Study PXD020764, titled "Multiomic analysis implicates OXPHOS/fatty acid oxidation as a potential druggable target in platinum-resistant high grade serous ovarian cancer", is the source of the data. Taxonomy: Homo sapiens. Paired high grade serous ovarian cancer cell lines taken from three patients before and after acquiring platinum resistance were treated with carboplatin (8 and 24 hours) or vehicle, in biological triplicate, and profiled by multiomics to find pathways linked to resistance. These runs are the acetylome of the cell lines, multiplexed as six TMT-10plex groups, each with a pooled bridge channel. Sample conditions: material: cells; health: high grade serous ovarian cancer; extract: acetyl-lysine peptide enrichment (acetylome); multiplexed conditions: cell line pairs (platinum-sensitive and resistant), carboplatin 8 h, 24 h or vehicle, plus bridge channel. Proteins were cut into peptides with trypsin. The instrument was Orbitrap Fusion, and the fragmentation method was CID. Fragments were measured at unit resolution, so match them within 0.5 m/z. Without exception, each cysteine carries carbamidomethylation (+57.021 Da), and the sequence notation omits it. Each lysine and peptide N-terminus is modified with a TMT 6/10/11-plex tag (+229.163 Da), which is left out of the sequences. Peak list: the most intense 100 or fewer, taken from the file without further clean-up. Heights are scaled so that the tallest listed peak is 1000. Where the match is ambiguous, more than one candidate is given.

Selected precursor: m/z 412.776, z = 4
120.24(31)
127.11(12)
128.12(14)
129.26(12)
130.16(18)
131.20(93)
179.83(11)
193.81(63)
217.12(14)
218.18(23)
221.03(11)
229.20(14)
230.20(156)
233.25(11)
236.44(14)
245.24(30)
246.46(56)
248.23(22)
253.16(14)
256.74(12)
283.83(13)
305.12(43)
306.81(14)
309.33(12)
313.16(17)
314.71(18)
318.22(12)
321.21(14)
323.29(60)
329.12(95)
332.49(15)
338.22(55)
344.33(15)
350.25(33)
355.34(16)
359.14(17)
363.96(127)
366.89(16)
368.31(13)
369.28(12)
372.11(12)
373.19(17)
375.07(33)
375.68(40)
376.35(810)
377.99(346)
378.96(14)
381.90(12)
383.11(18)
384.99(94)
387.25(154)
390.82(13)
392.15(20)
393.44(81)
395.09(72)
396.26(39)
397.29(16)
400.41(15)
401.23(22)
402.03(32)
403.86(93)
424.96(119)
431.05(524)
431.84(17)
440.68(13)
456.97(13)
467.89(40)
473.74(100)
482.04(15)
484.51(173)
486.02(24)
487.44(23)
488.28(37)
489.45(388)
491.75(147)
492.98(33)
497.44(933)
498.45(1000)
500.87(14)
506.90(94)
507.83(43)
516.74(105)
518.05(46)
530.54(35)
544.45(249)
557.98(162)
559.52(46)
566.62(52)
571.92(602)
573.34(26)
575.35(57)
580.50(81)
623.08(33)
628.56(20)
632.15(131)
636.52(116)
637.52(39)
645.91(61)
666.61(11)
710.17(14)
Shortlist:
* RIIRPFFLK | confident, 98%
Molecular formula: C75[13C]8H136N18[15N]2O14; Calculated monoisotopic mass: 1647.0754 Da; From protein: Receptor expression-enhancing protein 5 (REEP5, Q00765); Location: 139-147; Measured neutral mass: 1647.075 Da
Assignments:
| m/z | ion |
|---|---|
| 120.24 | F immonium |
| 376.35 | y1 |
| 384.99 | b4^2+ |
| 489.45 | y2 |
| 506.90 | b6^2+ |
| 580.50 | b7^2+ |
| 632.15 | y8^2+ |
| 636.52 | y3 |
| 637.52 | y3 M+1 |